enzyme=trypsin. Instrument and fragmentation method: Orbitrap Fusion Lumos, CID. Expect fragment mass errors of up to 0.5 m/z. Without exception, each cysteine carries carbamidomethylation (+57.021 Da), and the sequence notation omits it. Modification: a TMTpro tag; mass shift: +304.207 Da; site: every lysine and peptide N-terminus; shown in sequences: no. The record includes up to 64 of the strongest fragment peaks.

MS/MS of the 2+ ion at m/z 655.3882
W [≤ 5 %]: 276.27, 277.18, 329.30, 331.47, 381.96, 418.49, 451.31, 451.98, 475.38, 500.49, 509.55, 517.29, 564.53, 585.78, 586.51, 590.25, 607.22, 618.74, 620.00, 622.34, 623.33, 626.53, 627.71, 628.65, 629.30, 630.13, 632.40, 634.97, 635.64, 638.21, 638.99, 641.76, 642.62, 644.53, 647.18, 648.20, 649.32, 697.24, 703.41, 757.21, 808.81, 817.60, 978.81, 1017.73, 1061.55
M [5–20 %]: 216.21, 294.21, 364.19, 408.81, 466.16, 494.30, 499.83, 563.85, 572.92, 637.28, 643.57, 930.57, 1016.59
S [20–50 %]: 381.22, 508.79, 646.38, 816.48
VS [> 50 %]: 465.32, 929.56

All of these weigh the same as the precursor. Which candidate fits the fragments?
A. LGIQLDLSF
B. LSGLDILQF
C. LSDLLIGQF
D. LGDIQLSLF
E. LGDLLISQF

E.

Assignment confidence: high, 99%
Matched peaks:
277.18,y2-NH3
294.21,y2
364.19,y3-NH3
381.22,y3
494.30,y4
607.22,y5
646.38,precursor-H2O++
816.48,b5
817.60,b5 M+1
929.56,b6
930.57,b6 M+1
1016.59,b7
1017.73,b7 M+1